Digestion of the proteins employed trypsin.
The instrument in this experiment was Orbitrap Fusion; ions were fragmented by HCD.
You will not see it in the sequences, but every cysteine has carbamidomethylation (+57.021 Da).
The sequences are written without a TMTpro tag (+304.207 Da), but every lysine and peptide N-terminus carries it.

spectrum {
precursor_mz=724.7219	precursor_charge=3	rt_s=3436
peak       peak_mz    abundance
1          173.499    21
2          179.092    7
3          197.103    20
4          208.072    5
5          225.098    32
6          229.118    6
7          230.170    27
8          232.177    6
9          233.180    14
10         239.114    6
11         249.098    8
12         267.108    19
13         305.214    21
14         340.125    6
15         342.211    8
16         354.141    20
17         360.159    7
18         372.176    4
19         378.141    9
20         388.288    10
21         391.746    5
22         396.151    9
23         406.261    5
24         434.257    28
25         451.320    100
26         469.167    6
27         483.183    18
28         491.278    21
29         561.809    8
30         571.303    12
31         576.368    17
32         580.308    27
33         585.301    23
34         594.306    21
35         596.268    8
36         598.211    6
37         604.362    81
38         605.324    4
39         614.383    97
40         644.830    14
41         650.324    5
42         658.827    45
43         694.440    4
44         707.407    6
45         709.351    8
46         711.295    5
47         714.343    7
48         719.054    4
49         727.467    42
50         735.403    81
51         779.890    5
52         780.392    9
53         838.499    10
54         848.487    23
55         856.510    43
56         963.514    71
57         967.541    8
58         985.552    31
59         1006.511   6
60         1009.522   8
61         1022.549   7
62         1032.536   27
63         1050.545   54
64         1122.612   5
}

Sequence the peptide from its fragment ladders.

Precursor (3+) at m/z 724.7219: neutral mass 2171.144 Da.

Reading from the C-terminal end, the y series starts at water plus a proton (19.018):
y1 451.320: +432.302 = K(+304.21)
y2 614.383: +163.063 = Y
y3 727.467: +113.084 = L/I
y4 856.510: +129.043 = E
y5 985.552: +129.042 = E
y6 1122.612: +137.060 = H
Delta (MH+ - last y): 1049.54 = residues left unassigned

b series (read from the N-terminus; start 1.007, a proton):
b1 434.257: +433.250 = E with the terminal +304.21
b2 491.278: +57.021 = G
b3 604.362: +113.084 = L/I
b4 735.403: +131.041 = M
b5 848.487: +113.084 = L/I
b6 963.514: +115.027 = D
b7 1050.545: +87.031 = S

The peptide assignment is EGLMLDSHEELYK, for which the calculated mass is 2171.143 Da. The mass differences alone cannot distinguish L from I.

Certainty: 0.99
Fragment assignments: 451.320 = y1 | 614.383 = y2 | 604.362 = b3 | 735.403 = b4 | 963.514 = b6 | 1050.545 = b7 | 658.827 = b9^2 | 856.510 = y4 | 727.467 = y3 | 225.098 = SH internal | 985.552 = y5 | 434.257 = b1 | 580.308 = y12^3 | 1032.536 = b7-18 | 585.301 = b8-18^2 | 848.487 = b5 | 491.278 = b2 | 305.214 = cleaved tag | 594.306 = b8^2 | 197.103 = SH-28 internal | 354.141 = SHE internal | 267.108 = HE internal | 483.183 = SHEE internal | 576.368 = a3 | 838.499 = y4-18 | 396.151 = HEE internal | 378.141 = HEE-18 internal | 780.392 = b11^2 13C | 249.098 = HE-18 internal | 561.809 = y6^2 | 967.541 = y5-18 | 714.343 = b10-18^2 | 360.159 = MLD internal | 1022.549 = a7 | 229.118 = LD internal | 707.407 = a4 | 340.125 = DSH internal | 469.167 = DSHE internal | 239.114 = HE-28 internal | 779.890 = b11^2 | 406.261 = a1 | 1122.612 = y6 | 372.176 = EEL internal | 605.324 = y7^2